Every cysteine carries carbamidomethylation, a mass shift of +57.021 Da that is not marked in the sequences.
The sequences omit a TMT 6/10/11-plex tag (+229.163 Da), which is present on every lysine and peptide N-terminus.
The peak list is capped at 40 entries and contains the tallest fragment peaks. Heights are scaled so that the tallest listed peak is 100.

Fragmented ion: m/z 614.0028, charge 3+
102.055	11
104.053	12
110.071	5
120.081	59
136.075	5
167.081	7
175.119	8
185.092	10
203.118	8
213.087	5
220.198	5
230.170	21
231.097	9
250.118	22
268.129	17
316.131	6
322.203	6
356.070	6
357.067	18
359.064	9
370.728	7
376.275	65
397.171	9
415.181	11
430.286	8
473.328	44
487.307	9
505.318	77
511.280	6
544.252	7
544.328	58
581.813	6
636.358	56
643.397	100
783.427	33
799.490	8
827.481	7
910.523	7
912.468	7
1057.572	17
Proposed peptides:
- TVNVPSTEFMEK, 0.99
Chemical formula: C76[13C]8H136N16[15N]2O25S
Precursor mass error: +0.6 ppm
Bond coverage: 9 of 11
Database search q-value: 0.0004
Protein match: Flavin reductase family protein (DQK91_03870, A0A6P1ZL31)
Residues: 66-77
Species: Oceanidesulfovibrio marinus
Measured neutral mass: 1838.987 Da
Cleavage: one end was not made by the enzyme
Marked peaks: immonium E 102.055, immonium M 104.053, immonium F 120.081, int. PS-H2O 167.081, int. PS 185.092, int. TE-H2O 213.087, intact tag 230.170, int. TE 231.097, y1 376.275, int. PSTE 415.181, b2 430.286, y2-H2O 487.307, y2 505.318, b3 544.328, y3 636.358, b4 643.397, y4 783.427, a6 799.490, b6 827.481, b7-H2O 910.523, y5 912.468, b8 1057.572

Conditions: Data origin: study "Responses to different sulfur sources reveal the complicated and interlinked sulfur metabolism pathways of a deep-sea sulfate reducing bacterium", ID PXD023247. Sample: Oceanidesulfovibrio marinus. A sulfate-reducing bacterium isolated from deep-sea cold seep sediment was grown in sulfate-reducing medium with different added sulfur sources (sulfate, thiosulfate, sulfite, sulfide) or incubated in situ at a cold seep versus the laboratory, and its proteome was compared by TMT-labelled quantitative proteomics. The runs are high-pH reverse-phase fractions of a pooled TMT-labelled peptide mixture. Conditions of this sample: run type: fraction series; strain: CS1; material: cells. The protease here was trypsin. These are HCD spectra acquired on Q Exactive Plus.